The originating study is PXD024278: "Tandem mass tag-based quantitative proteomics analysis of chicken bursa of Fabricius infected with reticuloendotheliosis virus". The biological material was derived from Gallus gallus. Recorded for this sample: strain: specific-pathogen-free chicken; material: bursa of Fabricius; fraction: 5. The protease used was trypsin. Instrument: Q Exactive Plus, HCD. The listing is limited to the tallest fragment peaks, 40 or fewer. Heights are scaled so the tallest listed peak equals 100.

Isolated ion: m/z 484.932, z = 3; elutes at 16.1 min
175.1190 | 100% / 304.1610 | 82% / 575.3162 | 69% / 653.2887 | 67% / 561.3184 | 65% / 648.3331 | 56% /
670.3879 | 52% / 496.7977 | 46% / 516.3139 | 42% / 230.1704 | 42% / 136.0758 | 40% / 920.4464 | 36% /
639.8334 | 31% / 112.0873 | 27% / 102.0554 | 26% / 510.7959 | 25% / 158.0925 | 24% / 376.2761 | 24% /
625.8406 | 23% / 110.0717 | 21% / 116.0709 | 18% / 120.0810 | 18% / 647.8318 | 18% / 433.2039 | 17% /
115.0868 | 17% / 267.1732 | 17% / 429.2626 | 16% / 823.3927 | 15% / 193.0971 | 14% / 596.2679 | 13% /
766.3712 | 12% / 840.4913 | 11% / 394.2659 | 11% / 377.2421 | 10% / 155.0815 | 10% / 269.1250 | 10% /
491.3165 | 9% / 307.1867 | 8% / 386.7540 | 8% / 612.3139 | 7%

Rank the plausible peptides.
(+229.16)-FRPGLGYEER
Assignment confidence: very strong

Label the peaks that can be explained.
175.1190 → y1
304.1610 → y2
433.2039 → y3
596.2679 → y4
653.2887 → y5
766.3712 → y6
823.3927 → y7
920.4464 → y8
377.2421 → b1
267.1732 → b2++
429.2626 → b6++
510.7959 → b7++
575.3162 → b8++
639.8334 → b9++
158.0925 → y1-NH3
516.3139 → b2-NH3
307.1867 → b3-NH3++
670.3879 → b4-NH3
840.4913 → b6-NH3
155.0815 → internal PG
102.0554 → immonium E
112.0873 → immonium R-NH3
120.0810 → immonium F
136.0758 → immonium Y
230.1704 → cleaved tag

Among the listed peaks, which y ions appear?
y1, y2, y3, y4, y5, y6, y7 and y8.

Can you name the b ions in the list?
b1, b2, b6, b7, b8 and b9.

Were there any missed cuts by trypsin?
None were missed.

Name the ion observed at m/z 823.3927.
The peak at m/z 823.3927 is y7: the last 7 residues (GLGYEER), charge 1+.